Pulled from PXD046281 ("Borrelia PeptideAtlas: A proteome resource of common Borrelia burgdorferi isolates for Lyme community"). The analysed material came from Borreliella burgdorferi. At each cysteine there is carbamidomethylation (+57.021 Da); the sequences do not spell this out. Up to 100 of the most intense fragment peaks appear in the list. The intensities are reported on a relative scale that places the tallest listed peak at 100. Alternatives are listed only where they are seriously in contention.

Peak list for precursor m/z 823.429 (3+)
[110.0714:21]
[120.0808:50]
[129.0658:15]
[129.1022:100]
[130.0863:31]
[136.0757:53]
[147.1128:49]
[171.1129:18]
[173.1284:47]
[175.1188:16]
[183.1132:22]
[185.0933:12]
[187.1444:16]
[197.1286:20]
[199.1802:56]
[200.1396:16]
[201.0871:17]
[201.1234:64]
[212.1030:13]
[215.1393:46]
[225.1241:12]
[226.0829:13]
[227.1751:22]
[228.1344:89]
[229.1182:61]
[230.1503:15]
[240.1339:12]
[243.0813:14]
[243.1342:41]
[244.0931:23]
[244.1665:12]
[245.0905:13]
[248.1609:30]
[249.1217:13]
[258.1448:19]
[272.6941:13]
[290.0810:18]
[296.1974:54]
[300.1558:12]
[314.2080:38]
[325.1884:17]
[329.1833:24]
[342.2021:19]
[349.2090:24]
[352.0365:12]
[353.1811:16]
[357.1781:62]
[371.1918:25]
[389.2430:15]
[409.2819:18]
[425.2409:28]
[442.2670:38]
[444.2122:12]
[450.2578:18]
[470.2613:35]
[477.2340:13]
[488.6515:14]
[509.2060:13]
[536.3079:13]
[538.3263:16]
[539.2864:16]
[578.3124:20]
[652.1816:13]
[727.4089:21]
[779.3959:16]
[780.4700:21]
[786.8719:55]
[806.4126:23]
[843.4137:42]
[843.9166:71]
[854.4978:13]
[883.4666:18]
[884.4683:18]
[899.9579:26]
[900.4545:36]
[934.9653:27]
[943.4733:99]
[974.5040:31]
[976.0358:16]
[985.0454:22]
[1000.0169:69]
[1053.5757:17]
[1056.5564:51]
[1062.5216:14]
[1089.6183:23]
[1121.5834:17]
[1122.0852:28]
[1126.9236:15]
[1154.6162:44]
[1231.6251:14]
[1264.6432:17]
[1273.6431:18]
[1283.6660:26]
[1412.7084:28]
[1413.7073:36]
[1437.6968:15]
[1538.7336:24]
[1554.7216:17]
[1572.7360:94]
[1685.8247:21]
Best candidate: GAVELISLICEETGIRNYTTTK, near certain
PTMs: only the fixed ones
Share of listed intensity explained: 52%
Cleavages seen: 17 of 21
Measured neutral mass: 2467.265 Da
Stretches of unproven order: G1-A2, G14-I15, R16-Y18
Ion assignments:
b2 129.0658
y1-H2O 129.1022
y1-NH3 130.0863
imm(Y) 136.0757
y1 147.1128
a3 200.1396
b3 228.1344
y2-H2O 230.1503
y2 248.1609
LIS-H2O internal 296.1974
AVE internal 300.1558
LIS internal 314.2080
a4 329.1833
VEL internal 342.2021
y3 349.2090
b4 357.1781
a5 442.2670
y4 450.2578
b5 470.2613
y13++ 786.8719
y14++ 843.4137
y14++ isotope 843.9166
y7 883.4666
y7 isotope 884.4683
y15++ 899.9579
y15++ isotope 900.4545
y16-NH3++ 934.9653
y16++ 943.4733
y17++ 1000.0169
y9 1053.5757
y10 1154.6162
y11 1283.6660
y12 1412.7084
y12 isotope 1413.7073
y13-H2O 1554.7216
y13 1572.7360
y14 1685.8247